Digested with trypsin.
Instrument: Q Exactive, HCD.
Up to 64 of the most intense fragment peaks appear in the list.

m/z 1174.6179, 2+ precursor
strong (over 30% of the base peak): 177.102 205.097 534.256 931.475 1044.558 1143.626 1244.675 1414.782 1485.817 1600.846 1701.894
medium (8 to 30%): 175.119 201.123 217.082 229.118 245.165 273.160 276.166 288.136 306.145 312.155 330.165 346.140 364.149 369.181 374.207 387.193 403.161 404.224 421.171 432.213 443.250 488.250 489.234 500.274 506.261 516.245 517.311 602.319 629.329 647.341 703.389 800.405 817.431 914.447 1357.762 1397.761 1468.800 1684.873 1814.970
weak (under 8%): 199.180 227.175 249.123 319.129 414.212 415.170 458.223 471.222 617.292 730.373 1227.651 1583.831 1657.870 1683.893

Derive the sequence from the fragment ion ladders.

Precursor (2+) at m/z 1174.6179: neutral mass 2347.221 Da.

y ladder from the C-terminus, baseline water + proton = 19.018:
y1 175.119: +156.101 = R
y2 276.166: +101.047 = T
y3 404.224: +128.058 = Q
y4 517.311: +113.087 = L/I
y5 703.389: +186.078 = W
y6 817.431: +114.042 = N
y7 931.475: +114.044 = N
y8 1044.558: +113.083 = L/I
y9 1143.626: +99.068 = V
y10 1244.675: +101.049 = T
y11 1357.762: +113.087 = L/I
y12 1414.782: +57.020 = G
y13 1485.817: +71.035 = A
y14 1600.846: +115.029 = D
y15 1701.894: +101.048 = T
y16 1814.970: +113.076 = L/I
What remains between the final y ion and the whole peptide (MH+)? 533.26 = an unassigned stretch

b ladder as read from the N-terminus, with a proton (1.007) as the base:
b2 205.097: +204.090 = a gap that may be F + G (this step gives no order)
b3 306.145: +101.048 = T
b4 421.171: +115.026 = D
b5 534.256: +113.085 = L/I
b6 647.341: +113.085 = L/I

Combined: (204.090 Da)TDLLTDAGLTVLNNWLQTR. These steps give only the mass of each gap. L stands for leucine or isoleucine, which have the same mass.

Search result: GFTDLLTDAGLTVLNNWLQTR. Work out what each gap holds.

204.090 = GF (calculated 204.090)
Whole peptide: calculated 2347.217 Da, measured 2347.221.

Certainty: high
What each peak is: y1 175.119, y2 276.166, y3 404.224, y4 517.311, y5 703.389, y6 817.431, y7 931.475, y8 1044.558, y9 1143.626, y10 1244.675, y11 1357.762, y12 1414.782, y13 1485.817, y14 1600.846, y15 1701.894, y16 1814.970, b2 205.097, b3 306.145, b4 421.171, b5 534.256, b6 647.341, y6-NH3 800.405, y7-NH3 914.447, y10-NH3 1227.651, y12-NH3 1397.761, y13-NH3 1468.800, y14-NH3 1583.831, y15-H2O 1683.893, y15-NH3 1684.873, b3-H2O 288.136, b4-H2O 403.161, b5-H2O 516.245, b6-H2O 629.329, b7-H2O 730.373, a2 177.102, a5 506.261, int(LL-CO) 199.180, int(TV) 201.123, int(TD) 217.082, int(LL) 227.175, int(DL) 229.118, int(FT) 249.123, int(TDL-H2O) 312.155, int(TDL) 330.165, int(FTD-H2O) 346.140, int(FTD) 364.149, int(NWL) 414.212, int(NNW) 415.170, int(TDLL) 443.250